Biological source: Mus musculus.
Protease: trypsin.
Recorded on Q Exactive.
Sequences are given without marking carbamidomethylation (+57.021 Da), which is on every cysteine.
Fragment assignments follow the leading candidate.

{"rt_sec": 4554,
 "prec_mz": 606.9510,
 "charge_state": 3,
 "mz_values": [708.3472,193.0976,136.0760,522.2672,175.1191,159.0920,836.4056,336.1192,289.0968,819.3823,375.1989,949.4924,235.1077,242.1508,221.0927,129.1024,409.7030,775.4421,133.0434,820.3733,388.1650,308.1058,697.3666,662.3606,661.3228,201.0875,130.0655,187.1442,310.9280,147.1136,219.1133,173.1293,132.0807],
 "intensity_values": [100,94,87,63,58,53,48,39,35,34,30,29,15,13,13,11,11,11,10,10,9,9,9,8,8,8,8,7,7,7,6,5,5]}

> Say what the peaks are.
133.0434 imm C(cam), 136.0760 imm Y, 159.0920 imm W, 175.1191 y1, 193.0976 a2, 201.0875 internal AE, 219.1133 internal FA, 221.0927 b2, 242.1508 internal LQ, 289.0968 internal CQ, 308.1058 internal FC, 336.1192 b3, 375.1989 y3, 388.1650 internal CQV, 409.7030 y6-18(2+), 522.2672 y4, 708.3472 y5, 819.3823 y6-17, 836.4056 y6, 949.4924 y7

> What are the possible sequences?
GYDFCQVLQWFAER
Confidence: 0.99

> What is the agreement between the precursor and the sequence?
The calculated m/z comes out at 606.9471, for an error of +6.4 ppm.

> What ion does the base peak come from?
The peak at m/z 708.3472 comes from y5, that is, the last 5 residues (WFAER), charge 1+.

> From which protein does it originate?
EH domain-containing protein 4 (Ehd4, Q9EQP2), residues 171 to 184.

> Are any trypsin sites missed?
Zero missed sites.